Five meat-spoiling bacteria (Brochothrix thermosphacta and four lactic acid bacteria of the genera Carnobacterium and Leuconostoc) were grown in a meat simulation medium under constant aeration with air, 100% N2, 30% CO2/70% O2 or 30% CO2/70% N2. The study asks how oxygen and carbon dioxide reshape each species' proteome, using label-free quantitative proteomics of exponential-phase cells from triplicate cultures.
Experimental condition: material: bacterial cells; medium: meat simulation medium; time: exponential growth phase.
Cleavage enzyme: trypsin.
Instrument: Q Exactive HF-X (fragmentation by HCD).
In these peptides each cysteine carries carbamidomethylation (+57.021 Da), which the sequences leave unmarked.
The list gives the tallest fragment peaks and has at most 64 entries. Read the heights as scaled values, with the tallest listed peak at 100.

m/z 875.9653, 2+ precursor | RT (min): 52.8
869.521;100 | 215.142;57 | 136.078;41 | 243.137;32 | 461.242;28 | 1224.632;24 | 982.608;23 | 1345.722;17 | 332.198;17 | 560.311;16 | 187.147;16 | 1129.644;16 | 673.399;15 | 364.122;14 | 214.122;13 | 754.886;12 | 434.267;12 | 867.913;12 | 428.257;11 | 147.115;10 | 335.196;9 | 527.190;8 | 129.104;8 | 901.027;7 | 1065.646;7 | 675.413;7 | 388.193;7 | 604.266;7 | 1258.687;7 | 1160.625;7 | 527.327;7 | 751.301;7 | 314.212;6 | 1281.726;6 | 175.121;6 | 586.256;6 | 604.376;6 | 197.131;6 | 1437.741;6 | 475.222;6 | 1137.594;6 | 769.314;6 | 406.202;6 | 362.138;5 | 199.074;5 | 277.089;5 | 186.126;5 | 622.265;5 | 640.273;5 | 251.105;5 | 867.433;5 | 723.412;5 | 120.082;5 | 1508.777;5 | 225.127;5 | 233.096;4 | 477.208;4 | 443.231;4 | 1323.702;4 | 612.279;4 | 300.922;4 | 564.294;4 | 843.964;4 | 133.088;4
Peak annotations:
147.12,y1
332.20,y3
461.24,y4
560.31,y5
673.40,y6
869.52,y8
982.61,y9
1129.64,y10
1258.69,y11
1345.72,y12
1508.78,y13
243.14,b2
406.20,b3
769.31,b6
129.10,y1-H2O
443.23,y4-H2O
1065.65,y10-CH4SO
1281.73,y12-CH4SO
225.13,b2-H2O
388.19,b3-H2O
475.22,b4-H2O
604.27,b5-H2O
751.30,b6-H2O
215.14,a2
843.96,p-CH4SO 2+
197.13,internal PV
233.10,internal YS-H2O
251.11,internal YS
277.09,internal EM[Oxidation]
364.12,internal SEM[Oxidation]
477.21,internal SEM[Oxidation]L
527.19,internal YSEM[Oxidation]
136.08,immonium Y
Proposed peptides:
- EIYSEM[Oxidation]LPVLVEGQK - 0.99
Chemical formula: C78H127N17O26S; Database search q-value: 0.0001; Taxon: Carnobacterium maltaromaticum; Neutral mass: 1749.916 Da; Residues the ladder does not order: E1-I2, P8-V9, G13-Q14
Probable co-eluting peptide: TLVNVSDSM[Oxidation]IAGIVTSK/2 at m/z 875.98, with b3 314.21, y3 335.20, b4 428.26, y4 434.27, b5 527.33, y6 604.38, y7 675.41, y11 1137.59, y12 1224.63, y13 1323.70, y14 1437.74